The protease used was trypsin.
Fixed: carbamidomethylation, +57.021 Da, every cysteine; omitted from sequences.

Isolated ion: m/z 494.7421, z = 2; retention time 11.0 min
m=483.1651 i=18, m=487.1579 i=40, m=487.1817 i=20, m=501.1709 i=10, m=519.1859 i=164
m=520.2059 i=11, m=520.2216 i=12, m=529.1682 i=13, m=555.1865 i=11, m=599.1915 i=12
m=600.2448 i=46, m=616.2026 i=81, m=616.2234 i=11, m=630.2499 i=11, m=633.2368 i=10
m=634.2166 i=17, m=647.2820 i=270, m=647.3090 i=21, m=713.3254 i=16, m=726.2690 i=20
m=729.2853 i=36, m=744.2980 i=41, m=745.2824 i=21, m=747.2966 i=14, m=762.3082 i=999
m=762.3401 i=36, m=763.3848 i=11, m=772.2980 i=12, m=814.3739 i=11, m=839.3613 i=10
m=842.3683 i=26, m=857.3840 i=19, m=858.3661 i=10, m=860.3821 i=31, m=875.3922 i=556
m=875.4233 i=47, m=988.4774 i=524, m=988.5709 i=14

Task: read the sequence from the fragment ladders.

The precursor m/z of 494.7421 at charge 2+ translates to a neutral mass of 987.470 Da.

y series (read from the C-terminus; start 19.018, water plus a proton):
y 519.1859: +500.1681 = a gap, not read here
y 647.2820: +128.0961 = K
y 762.3082: +115.0262 = D
y 875.3922: +113.0840 = L/I
Taking the last y ion from MH+ leaves 113.08 = L/I

b ions in order from the N-terminus, measured from a proton (1.007):
b 713.3254: +712.3181 = a gap, not read here
b 842.3683: +129.0429 = E
MH+ minus water minus the last b ion: 128.10 = K

Joining the ladders at b 713.3254 and y 519.1859: 243.03 = Y(+79.97)

Result: IIDKY[Phospho]EK, 987.468 Da (calculated). The ladders do not distinguish L from I.

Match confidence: high
Fragment matches: 487.1579 = int DKY[Phospho] | 501.1709 = y3-H2O | 519.1859 = y3 | 600.2448 = int IDKY[Phospho] | 616.2026 = int DKY[Phospho]E | 630.2499 = y4-NH3 | 647.2820 = y4 | 713.3254 = b5 | 744.2980 = y5-H2O | 745.2824 = y5-NH3 | 762.3082 = y5 | 814.3739 = a6 | 842.3683 = b6 | 857.3840 = y6-H2O | 858.3661 = y6-NH3 | 875.3922 = y6 | 988.4774 = precursor